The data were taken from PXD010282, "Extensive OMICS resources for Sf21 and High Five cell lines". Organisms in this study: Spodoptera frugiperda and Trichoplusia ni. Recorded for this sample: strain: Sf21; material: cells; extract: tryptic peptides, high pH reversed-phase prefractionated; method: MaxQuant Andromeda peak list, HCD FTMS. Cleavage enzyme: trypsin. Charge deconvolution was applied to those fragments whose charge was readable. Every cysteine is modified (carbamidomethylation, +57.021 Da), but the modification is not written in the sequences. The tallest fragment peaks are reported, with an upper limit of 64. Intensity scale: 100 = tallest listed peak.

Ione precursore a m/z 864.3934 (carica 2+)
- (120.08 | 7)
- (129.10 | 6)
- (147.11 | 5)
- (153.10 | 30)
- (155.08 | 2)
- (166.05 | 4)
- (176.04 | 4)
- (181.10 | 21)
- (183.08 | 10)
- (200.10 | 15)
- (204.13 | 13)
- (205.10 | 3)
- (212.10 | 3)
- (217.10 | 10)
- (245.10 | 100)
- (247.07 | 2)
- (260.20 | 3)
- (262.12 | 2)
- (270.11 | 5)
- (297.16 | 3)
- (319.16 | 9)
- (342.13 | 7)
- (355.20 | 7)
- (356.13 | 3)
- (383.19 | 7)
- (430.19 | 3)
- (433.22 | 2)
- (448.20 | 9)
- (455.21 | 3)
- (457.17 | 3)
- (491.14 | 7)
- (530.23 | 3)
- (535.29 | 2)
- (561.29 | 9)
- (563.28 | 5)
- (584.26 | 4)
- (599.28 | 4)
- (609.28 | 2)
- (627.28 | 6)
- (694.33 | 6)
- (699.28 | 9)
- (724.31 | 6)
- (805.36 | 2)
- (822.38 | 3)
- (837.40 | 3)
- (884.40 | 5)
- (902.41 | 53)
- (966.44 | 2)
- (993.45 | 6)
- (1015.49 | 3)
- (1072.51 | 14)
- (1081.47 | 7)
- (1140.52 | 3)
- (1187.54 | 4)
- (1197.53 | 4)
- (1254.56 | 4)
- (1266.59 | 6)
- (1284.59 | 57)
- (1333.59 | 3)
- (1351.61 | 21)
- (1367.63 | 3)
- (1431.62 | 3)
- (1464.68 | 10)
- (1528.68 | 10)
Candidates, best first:
1. AQPM[+15.9949]PDGLPEDIEDGK	0.99
Modified residues: oxidation on M4
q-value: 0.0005
Species: Spodoptera frugiperda
Residues the ladder does not order: A1-Q2, E10-D11
Fragment ions:
1284.59 → y12
902.41 → y8
200.10 → b2
1072.51 → y10
204.13 → y2
1464.68 → y14-CH4SO
183.08 → b2-NH3
1528.68 → y14
699.28 → internal-PEDIED
561.29 → y5
319.16 → y3
448.20 → y4
342.13 → internal-PED
383.19 → internal-PDGL
627.28 → internal-PM[+15.9949]PDGL
1266.59 → y12-H2O
129.10 → y1-H2O
884.40 → y8-H2O
270.11 → internal-PDG
147.11 → y1
584.26 → internal-PEDIE
1187.54 → y11
430.19 → y4-H2O
457.17 → internal-PM[+15.9949]PD
455.21 → internal-LPED
297.16 → b3
1431.62 → y13
1367.63 → y13-CH4SO
1015.49 → y9
805.36 → y7
609.28 → internal-PDGLPE